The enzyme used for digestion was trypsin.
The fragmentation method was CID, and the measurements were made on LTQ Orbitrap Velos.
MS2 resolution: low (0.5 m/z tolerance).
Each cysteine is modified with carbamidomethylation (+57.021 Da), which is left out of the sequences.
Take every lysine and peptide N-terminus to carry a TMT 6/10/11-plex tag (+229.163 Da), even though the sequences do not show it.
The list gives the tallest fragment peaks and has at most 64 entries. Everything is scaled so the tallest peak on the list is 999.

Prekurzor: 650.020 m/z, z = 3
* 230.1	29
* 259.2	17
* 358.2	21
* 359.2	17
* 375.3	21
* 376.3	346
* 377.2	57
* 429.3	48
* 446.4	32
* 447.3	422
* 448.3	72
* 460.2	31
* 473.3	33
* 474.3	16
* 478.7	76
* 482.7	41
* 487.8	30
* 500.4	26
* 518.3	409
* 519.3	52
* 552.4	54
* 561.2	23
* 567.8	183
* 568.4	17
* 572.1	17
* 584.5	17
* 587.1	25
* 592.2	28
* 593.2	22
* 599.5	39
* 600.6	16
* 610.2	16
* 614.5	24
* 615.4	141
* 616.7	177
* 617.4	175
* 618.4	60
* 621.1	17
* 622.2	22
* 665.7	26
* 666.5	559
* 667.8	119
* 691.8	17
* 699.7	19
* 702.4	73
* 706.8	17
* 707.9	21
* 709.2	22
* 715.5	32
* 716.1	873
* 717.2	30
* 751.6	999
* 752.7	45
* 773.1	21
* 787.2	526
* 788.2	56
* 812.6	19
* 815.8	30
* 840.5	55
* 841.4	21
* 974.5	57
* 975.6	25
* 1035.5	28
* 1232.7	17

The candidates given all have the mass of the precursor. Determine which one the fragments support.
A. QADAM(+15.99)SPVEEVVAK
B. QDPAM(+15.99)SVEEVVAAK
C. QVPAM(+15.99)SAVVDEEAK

Which one? B, QDPAM(+15.99)SVEEVVAAK.

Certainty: secure, 99%
Peak assignments:
y1 376.3
y2 447.3
y3 518.3
y4 617.4
b2 473.3
b9++ 616.7
b10++ 666.5
b11++ 716.1
b12++ 751.6
b13++ 787.2
y2-H2O 429.3
y3-H2O 500.4
y4-H2O 599.5
y1 isotope 377.2
y2 isotope 448.3
y3 isotope 519.3
y4-H2O isotope 600.6
y4 isotope 618.4